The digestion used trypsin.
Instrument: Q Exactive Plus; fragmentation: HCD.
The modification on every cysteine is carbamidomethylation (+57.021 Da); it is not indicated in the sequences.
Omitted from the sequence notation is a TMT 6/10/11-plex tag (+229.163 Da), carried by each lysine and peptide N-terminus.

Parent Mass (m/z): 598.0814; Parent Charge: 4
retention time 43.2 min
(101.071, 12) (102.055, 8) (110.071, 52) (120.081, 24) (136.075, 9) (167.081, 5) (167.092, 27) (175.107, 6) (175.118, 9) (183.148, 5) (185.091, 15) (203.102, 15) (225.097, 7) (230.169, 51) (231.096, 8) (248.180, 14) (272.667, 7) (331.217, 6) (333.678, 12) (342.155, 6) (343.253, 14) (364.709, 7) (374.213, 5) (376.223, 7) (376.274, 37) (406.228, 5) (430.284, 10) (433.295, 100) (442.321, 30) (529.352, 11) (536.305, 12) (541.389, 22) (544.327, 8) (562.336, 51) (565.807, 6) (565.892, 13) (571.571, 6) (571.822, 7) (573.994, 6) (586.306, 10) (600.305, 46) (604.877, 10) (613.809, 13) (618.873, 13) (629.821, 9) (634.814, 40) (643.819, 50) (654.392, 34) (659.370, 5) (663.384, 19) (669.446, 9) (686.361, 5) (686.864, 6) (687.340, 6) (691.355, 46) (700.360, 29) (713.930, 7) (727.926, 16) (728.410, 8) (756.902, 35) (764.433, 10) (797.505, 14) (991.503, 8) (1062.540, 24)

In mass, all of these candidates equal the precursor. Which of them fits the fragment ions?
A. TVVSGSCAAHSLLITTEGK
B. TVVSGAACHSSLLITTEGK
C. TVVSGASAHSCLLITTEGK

Candidate A, TVVSGSCAAHSLLITTEGK.

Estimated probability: 99%
Peak identities: 376.274 -> y1, 433.295 -> y2, 562.336 -> y3, 663.384 -> y4, 764.433 -> y5, 331.217 -> b1, 430.284 -> b2, 529.352 -> b3, 991.503 -> b8, 1062.540 -> b9, 600.305 -> b10²⁺, 643.819 -> b11²⁺, 700.360 -> b12²⁺, 756.902 -> b13²⁺, 544.327 -> y3-H2O, 272.667 -> y3-H2O²⁺, 634.814 -> b11-H2O²⁺, 691.355 -> b12-H2O²⁺, 175.107 -> internal-TT-CO, 185.091 -> internal-TT-H2O, 203.102 -> internal-TT, 225.097 -> internal-HS, 231.096 -> internal-TE, 102.055 -> imm(E), 110.071 -> imm(H), 230.169 -> intact tag